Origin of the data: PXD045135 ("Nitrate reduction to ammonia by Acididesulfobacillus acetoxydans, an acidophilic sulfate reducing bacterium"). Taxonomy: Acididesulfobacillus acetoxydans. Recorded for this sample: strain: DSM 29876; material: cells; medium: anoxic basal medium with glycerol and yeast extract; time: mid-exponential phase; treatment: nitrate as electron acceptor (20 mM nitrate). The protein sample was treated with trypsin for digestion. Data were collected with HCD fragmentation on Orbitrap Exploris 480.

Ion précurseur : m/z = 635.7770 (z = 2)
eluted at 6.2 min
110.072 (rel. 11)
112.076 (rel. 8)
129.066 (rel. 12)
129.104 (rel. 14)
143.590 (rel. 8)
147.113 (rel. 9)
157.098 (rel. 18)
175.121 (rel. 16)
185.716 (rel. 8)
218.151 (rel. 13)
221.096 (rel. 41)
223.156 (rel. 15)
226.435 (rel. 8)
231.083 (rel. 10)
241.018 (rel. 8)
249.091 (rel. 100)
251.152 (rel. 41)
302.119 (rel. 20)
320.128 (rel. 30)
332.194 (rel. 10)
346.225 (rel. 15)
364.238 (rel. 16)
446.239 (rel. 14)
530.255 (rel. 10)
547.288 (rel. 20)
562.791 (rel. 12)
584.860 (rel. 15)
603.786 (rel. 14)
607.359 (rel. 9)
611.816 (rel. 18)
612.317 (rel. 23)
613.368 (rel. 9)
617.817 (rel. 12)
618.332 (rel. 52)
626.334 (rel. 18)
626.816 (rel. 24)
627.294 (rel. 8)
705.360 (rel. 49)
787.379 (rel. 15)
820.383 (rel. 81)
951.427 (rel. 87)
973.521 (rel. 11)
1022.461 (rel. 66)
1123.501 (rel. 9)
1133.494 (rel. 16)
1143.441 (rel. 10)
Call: M[+15.9949]TAMDSATNNAK
Confidence: high
Formula: C48H83N15O21S2; Monoisotopic mass: 1269.5329 Da; Precursor mass error: +5.1 ppm; Intensity explained: 61%; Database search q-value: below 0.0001; From protein: ATP synthase gamma chain (atpG, A0A8S0XUT9); Residues: 237-248; Species: Acididesulfobacillus acetoxydans; Observed mass: 1269.539 Da; Stretches of unproven order: none
Assignments: y1-H2O (129.10); y1 (147.11); y2 (218.15); a2 (221.10); b2-H2O (231.08); b2 (249.09); b3-H2O (302.12); b3 (320.13); y3 (332.19); y4 (446.24); y5-NH3 (530.26); y5 (547.29); y6 (618.33); y7 (705.36); y8 (820.38); y9 (951.43); y10 (1022.46); y11 (1123.50)